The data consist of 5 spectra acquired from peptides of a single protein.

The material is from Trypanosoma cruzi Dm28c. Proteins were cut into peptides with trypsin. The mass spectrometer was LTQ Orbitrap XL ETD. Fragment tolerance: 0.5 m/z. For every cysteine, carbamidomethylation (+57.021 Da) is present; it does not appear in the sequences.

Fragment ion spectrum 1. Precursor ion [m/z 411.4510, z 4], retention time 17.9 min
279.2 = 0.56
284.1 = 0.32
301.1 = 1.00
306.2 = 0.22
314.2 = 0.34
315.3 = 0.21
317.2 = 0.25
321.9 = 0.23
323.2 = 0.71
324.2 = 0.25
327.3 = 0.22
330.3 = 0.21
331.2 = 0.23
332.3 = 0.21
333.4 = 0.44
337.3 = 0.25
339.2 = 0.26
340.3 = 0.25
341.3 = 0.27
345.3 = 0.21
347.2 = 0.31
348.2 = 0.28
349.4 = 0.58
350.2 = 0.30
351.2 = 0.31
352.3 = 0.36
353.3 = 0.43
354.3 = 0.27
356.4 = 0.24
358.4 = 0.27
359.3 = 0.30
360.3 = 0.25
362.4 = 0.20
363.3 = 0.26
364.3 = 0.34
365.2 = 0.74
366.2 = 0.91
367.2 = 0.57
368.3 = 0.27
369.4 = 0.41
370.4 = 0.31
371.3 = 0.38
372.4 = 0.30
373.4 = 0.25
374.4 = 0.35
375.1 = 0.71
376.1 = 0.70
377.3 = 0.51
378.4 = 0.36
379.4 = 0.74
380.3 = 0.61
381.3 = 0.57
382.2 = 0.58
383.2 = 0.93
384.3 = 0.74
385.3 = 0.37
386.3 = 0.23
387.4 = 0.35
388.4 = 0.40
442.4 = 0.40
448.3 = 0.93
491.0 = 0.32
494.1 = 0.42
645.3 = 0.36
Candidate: YHPDKNKDPGSQEK [95%]
Explained peaks:
301.1	b2
442.4	b7++
645.3	y6

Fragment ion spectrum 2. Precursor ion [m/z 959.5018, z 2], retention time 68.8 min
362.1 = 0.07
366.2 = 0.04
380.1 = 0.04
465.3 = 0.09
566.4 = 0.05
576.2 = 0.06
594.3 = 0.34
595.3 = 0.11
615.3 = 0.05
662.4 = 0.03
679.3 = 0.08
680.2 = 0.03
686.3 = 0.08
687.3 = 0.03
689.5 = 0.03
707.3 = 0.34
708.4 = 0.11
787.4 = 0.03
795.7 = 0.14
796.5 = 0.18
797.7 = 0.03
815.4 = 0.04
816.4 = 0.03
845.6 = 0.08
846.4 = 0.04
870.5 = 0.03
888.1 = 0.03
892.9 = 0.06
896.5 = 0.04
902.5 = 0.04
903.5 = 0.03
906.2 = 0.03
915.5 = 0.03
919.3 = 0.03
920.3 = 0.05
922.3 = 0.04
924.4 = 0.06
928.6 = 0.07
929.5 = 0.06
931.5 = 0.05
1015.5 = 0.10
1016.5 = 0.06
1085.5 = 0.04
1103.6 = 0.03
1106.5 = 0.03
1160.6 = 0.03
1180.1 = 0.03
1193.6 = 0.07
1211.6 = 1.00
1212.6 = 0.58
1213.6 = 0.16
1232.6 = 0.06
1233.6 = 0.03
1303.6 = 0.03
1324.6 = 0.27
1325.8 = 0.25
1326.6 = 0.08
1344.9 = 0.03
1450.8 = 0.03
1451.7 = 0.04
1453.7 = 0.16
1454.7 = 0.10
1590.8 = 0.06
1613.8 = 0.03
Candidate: DIVHELPVSLEAFYTGK [99%]
Explained peaks:
1211.6	y11
1212.6	y11 M+1
594.3	b5
707.3	b6
1324.6	y12
1325.8	y12 M+1
1453.7	y13
795.7	y14++
708.4	b6 M+1
595.3	b5 M+1
1454.7	y13 M+1
1015.5	y9
465.3	b4
686.3	y6
679.3	a6
1193.6	y11-H2O
1016.5	y9 M+1
1590.8	y14
1232.6	b11
576.2	b5-H2O
566.4	a5
615.3	y5
1085.5	b10-H2O
815.4	y7
1451.7	b13 M+1
1233.6	b11 M+1
1303.6	b12
1450.8	b13
1613.8	b14
687.3	y6 M+1
1103.6	b10

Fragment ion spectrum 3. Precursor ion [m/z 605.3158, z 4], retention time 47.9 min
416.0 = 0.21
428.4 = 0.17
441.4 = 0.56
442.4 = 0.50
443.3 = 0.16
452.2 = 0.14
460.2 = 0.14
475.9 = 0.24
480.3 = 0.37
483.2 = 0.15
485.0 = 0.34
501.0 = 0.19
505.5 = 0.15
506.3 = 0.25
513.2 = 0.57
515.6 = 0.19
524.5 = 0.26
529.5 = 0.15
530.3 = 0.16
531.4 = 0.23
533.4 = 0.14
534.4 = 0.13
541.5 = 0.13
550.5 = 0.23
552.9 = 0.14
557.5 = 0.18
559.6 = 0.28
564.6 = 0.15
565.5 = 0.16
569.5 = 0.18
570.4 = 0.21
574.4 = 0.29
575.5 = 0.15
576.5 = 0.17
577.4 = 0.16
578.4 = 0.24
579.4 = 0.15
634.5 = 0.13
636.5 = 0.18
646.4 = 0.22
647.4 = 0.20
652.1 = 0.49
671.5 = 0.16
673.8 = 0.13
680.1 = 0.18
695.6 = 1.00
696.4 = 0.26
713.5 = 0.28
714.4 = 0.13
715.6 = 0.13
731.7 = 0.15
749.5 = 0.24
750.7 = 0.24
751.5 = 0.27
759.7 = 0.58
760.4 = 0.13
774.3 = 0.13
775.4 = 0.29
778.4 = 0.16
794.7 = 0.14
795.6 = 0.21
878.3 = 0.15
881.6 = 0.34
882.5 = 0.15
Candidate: FHVVYPSAQSLQSNEISDLRK [98%]
Explained peaks:
695.6	y12++
759.7	y13++
652.1	y11++
531.4	y4 or y9++
646.4	b5
483.2	b4

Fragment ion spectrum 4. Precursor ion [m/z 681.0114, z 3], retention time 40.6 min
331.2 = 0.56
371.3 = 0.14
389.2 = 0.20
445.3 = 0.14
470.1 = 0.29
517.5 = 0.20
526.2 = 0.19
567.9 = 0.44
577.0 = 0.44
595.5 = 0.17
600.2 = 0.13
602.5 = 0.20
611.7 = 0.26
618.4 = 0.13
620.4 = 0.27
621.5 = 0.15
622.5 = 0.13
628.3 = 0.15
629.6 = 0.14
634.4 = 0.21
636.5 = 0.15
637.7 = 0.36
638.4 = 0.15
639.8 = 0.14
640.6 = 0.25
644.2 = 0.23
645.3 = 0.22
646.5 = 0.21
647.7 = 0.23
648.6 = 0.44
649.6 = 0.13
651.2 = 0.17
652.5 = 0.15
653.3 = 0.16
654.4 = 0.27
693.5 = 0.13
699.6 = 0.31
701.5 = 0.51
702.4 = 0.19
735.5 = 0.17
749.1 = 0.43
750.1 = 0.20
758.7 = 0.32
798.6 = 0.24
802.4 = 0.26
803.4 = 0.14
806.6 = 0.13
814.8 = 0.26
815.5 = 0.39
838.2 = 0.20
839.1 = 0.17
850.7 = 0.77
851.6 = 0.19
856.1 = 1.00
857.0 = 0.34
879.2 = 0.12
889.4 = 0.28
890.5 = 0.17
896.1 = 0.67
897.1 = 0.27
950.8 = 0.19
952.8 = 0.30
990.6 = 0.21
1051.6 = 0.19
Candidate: HLDDRDVSITSTGVVDPSK [99%]
Explained peaks:
856.1	b16++
896.1	y17++
331.2	y3
701.5	y7
567.9	b10-H2O++
577.0	b10++
749.1	b14++
699.6	b13++
889.4	y9
620.4	b11++
802.4	y8
798.6	b15++
990.6	y10
526.2	b9++
702.4	y7 M+1
1051.6	b9
890.5	y9 M+1
803.4	y8 M+1
445.3	y9++

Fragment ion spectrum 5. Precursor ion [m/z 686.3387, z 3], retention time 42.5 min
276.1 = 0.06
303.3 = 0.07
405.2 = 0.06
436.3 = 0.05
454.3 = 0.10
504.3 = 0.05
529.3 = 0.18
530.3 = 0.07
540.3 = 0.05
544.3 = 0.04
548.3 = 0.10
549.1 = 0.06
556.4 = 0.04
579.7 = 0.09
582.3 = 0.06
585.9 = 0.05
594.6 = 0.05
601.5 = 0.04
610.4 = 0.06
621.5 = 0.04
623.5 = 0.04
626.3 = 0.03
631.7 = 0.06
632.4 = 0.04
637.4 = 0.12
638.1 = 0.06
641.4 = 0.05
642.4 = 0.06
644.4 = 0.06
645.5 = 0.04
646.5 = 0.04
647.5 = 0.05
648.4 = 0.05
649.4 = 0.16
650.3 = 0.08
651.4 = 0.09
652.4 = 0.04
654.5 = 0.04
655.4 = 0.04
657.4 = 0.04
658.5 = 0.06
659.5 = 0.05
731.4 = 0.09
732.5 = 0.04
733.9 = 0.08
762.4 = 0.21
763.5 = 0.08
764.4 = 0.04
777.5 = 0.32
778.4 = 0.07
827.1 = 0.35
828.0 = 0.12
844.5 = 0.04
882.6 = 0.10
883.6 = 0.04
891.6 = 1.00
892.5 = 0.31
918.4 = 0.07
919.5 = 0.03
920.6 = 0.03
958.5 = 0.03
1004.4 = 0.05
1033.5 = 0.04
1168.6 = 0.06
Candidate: FKEVSVAYECLSDPEKR [99%]
Explained peaks:
891.6	y15++
827.1	y14++
777.5	y13++
529.3	y4
637.4	y16+++
882.6	y15-H2O++
731.4	y6
733.9	y12++
530.3	y4 M+1
303.3	y2
405.2	b3
276.1	b2
644.4	y5
504.3	b4
1004.4	y8
732.5	y6 M+1
844.5	y7
626.3	y5-H2O

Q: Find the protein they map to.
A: Heat shock protein DNAJ (TCDM_08977, V5BFK5).

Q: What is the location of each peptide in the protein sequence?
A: YHPDKNKDPGSQEK (33-46), FKEVSVAYECLSDPEKR (47-63), DIVHELPVSLEAFYTGK (104-120), HLDDRDVSITSTGVVDPSK (279-297), FHVVYPSAQSLQSNEISDLRK (323-343).

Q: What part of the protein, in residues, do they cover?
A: The sequence coverage is 88 of 399 residues, equal to 22%.